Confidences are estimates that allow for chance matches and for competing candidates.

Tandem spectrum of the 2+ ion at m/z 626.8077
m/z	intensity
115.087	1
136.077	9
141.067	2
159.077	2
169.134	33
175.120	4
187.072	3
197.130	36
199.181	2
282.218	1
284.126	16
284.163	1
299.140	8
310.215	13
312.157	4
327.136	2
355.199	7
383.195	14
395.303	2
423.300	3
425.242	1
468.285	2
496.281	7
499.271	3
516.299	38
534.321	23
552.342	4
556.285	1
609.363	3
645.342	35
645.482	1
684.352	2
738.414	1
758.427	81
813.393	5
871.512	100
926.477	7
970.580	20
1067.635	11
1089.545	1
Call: YYIEQYFAR [90%]
Modified residues: none
Error: +6.7 ppm
Share of listed intensity explained: 8%
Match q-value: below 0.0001
Protein: DNA polymerase I (polA, A0A8S0WPX1)
Organism: Acididesulfobacillus acetoxydans
Order not fixed by the main ion series: Y6-A8
Assigned peaks: 136.077: Y immonium, 175.120: y1, 299.140: a2, 327.136: b2, 556.285: y4, 684.352: y5, 813.393: y6, 926.477: y7, 1089.545: y8
Likely co-fragmented peptide: ADPVILEPIMR/2 at m/z 627.35, with 187.072: b2, 284.126: b3, 383.195: b4, 496.281: b5, 516.299: y4, 609.363: b6, 645.342: y5, 758.427: y6, 871.512: y7, 970.580: y8, 1067.635: y9

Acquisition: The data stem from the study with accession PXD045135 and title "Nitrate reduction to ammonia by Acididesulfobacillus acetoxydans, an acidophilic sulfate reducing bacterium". The origin of the sample is Acididesulfobacillus acetoxydans. Experimental condition: strain: DSM 29876; material: cells; medium: anoxic basal medium with glycerol and yeast extract; time: mid-exponential phase; treatment: nitrate as electron acceptor (20 mM nitrate). Digestion of the proteins employed trypsin. Spectra were recorded on Orbitrap Exploris 480 using HCD fragmentation.